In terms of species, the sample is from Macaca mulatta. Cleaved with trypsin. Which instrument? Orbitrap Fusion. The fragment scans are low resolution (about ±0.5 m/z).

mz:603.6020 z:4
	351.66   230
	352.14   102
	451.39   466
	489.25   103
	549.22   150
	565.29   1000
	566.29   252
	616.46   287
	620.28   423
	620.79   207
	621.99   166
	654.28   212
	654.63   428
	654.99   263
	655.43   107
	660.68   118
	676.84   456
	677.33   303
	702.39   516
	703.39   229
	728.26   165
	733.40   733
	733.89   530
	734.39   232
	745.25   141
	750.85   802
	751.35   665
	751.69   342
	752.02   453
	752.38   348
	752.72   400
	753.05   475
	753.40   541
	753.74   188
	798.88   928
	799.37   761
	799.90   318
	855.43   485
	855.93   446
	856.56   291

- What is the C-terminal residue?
  Lysine, written K.

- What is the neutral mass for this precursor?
  In daltons, 2410.379, from (m/z − 1.00728) × 4.

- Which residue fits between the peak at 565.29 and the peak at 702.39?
  The residue matching the gap of 137.10 is histidine (H), residue mass 137.06.

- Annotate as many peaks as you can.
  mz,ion
351.66,y(3)²⁺
451.39,y(1)
549.22,b(2)
565.29,y(2)
566.29,y(2)+i
620.28,b(5)²⁺
676.84,b(6)²⁺
702.39,y(3)
703.39,y(3)+i
733.40,b(7)²⁺
798.88,b(8)²⁺
855.43,b(9)²⁺

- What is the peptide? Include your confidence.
  1) (+304.21)-EDK(+304.21)EEILMLHNK(+304.21) - secure, 99%

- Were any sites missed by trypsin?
  Missed cleavages: 1; C-terminal to K3.

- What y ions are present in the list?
  y1, y2 and y3.

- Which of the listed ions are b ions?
  b2, b5, b6, b7, b8 and b9.

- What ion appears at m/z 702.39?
  At m/z 702.39 the ion is y(3), which denotes the last 3 residues (HNK), charge 1+.